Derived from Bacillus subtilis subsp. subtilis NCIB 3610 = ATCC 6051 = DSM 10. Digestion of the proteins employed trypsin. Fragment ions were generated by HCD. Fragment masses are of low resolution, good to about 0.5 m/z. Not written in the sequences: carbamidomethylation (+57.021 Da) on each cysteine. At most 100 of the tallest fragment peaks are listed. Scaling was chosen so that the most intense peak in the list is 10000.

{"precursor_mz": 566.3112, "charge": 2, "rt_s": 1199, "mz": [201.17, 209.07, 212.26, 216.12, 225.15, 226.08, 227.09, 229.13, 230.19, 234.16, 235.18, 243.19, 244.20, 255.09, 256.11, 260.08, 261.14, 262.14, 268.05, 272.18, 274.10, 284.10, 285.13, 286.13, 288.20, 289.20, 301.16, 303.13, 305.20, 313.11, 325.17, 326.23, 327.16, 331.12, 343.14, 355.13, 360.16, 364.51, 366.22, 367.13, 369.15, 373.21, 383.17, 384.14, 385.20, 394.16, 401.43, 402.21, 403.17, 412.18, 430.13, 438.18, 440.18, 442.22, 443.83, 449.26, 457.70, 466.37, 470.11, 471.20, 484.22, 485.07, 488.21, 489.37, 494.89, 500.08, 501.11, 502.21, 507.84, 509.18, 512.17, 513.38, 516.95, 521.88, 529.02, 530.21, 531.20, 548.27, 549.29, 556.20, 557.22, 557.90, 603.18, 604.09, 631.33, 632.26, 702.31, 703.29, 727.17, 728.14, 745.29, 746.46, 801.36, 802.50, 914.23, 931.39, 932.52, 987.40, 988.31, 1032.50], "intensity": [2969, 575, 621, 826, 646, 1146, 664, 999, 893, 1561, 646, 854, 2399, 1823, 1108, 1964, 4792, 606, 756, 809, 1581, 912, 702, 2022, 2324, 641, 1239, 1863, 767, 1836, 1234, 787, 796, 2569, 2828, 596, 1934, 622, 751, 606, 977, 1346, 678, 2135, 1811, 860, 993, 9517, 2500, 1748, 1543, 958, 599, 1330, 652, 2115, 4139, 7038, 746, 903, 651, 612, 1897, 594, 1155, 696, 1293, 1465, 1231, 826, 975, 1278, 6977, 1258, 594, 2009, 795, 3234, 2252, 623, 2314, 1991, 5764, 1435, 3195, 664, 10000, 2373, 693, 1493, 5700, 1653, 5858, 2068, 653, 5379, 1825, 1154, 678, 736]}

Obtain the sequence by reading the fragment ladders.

Precursor: m/z 566.3112; charge: 2+; neutral mass: 1130.608 Da.

The y series goes from the C-terminus, and its starting value is water plus a proton (19.018):
y2 234.16: +215.14 = a mass that would fit K/Q + S, or N + T
y3 305.20: +71.04 = A
y4 402.21: +97.01 = P
y5 530.21: +128.00 = K/Q
y6 631.33: +101.12 = T
y7 745.29: +113.96 = N
y8 931.39: +186.10 = W
y9 1032.50: +101.11 = T
Spacing between the final y ion and MH+: 99.12 = V

b ions, from the N-terminus, starting at a proton (1.007):
b2 201.17: +200.16 = a mass that would fit A + E, or L/I + S, or T + V
b4 501.11: +299.94 = a mass that would fit H + Y, or N + W

So far the sequence reads VTWNT(K/Q)PA{215.14}, with masses in place of the unread parts.

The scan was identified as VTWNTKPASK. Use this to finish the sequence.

215.14 Da is SK, whose residues add up to 215.127.
Calculated mass 1130.608 Da; observed 1130.608 Da.

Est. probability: 0.99
Fragment ions: 402.21 = y(4) | 466.37 = y(8)^2+ | 516.95 = y(9)^2+ | 745.29 = y(7) | 931.39 = y(8) | 631.33 = y(6) | 201.17 = b(2) | 403.17 = y(4) isotope | 557.22 = precursor-H2O^2+ | 530.21 = y(5) | 932.52 = y(8) isotope | 746.46 = y(7) isotope | 234.16 = y(2) | 373.21 = y(7)^2+ | 501.11 = b(4) | 369.15 = b(3)-H2O | 216.12 = y(2)-H2O | 531.20 = y(5) isotope | 305.20 = y(3) | 1032.50 = y(9) | 632.26 = y(6) isotope | 484.22 = b(4)-NH3